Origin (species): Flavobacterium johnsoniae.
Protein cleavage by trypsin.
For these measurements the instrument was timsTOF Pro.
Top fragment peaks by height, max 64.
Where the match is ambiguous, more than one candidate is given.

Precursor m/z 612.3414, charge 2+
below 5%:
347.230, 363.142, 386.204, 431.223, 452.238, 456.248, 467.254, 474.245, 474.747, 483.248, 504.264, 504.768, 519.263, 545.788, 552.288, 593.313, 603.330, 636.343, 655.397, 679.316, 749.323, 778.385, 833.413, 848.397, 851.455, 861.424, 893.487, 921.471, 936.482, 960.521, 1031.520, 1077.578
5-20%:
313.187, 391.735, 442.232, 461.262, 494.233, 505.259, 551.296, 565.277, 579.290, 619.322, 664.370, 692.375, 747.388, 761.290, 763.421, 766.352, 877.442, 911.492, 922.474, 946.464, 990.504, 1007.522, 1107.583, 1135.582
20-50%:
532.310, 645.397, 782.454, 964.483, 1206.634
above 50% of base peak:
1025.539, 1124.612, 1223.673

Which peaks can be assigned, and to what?
313.187 → b3
347.230 → y3
386.204 → internal LANS
391.735 → y7++
442.232 → b4
456.248 → y8++
504.264 → y9-H2O++
504.768 → y9-NH3++
532.310 → y5
551.296 → a5
579.290 → b5
603.330 → p-H2O++
645.397 → y6
692.375 → b6
763.421 → b7
782.454 → y7
877.442 → b8
893.487 → y8-H2O
911.492 → y8
946.464 → b9-H2O
964.483 → b9
1007.522 → y9-H2O
1025.539 → y9
1077.578 → b10
1107.583 → y10-NH3
1124.612 → y10
1223.673 → p

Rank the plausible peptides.
VVNEHLANSLK
Confidence: near certain, 99%

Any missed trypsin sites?
No.

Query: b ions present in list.
b3, b4, b5, b6, b7, b8, b9 and b10.